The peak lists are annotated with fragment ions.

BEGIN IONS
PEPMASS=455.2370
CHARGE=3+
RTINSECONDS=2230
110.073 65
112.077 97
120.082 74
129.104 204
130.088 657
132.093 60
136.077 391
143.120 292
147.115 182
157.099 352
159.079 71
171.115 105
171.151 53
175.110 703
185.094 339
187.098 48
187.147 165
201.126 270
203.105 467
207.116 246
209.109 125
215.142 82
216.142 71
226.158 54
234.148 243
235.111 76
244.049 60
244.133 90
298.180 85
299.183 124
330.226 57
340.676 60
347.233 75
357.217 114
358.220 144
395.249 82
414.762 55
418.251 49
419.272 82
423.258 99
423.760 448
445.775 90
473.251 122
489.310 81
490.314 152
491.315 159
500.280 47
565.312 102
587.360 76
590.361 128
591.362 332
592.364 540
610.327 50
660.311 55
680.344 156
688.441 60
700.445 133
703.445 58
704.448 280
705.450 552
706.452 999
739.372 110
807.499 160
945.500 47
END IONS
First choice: none found

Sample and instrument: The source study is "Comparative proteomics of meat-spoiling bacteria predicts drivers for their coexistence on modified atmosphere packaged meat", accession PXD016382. Sample details: material: bacterial cells; medium: meat simulation medium; time: exponential growth phase. Proteins were digested with trypsin. Instrument: Q Exactive HF-X, HCD.